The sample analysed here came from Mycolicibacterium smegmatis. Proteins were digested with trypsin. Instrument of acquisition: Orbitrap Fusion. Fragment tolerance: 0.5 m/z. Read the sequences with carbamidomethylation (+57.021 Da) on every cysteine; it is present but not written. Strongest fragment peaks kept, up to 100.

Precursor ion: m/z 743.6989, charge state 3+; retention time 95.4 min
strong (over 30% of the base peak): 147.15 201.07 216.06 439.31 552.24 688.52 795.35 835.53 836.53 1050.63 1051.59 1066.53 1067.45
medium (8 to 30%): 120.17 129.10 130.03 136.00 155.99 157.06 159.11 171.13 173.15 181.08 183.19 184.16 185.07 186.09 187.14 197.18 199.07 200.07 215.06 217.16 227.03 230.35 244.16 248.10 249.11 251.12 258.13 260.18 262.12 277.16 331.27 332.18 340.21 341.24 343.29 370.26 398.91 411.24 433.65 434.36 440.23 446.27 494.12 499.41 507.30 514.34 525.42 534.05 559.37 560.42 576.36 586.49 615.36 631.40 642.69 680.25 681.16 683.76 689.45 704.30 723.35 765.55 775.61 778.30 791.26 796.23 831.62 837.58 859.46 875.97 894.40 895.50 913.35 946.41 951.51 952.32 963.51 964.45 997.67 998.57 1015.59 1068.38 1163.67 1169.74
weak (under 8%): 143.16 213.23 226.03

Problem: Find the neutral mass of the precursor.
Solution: Using (m/z − 1.00728) × 3, the mass is 2228.075 Da.

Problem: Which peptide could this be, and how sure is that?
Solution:
1. WDHIQDVGDISQFELDAIK (prob. 99%)

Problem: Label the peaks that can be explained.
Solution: y1+ (147.15), y2+ (260.18), y3+ (331.27), y4+ (446.27), y5+ (559.37), y6+ (688.52), y7+ (835.53), y8+ (963.51), y9+ (1050.63), y10+ (1163.67), y14++ (775.61), b3+ (439.31), b4+ (552.24), b5+ (680.25), b6+ (795.35), b7+ (894.40), b8+ (951.51), b9+ (1066.53), b9++ (534.05), y1-H2O+ (129.10), b6-NH3+ (778.30), a3+ (411.24), F immonium (120.17), W immonium (159.11), b3+ M+1 (440.23), y6+ M+1 (689.45), b6+ M+1 (796.23), y7+ M+1 (836.53), b7+ M+1 (895.50), y9+ M+1 (1051.59), b9+ M+1 (1067.45)

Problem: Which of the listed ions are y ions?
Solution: y1, y2, y3, y4, y5, y6, y7, y8, y9, y10 and y14.

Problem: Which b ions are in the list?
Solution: b3, b4, b5, b6, b7, b8 and b9.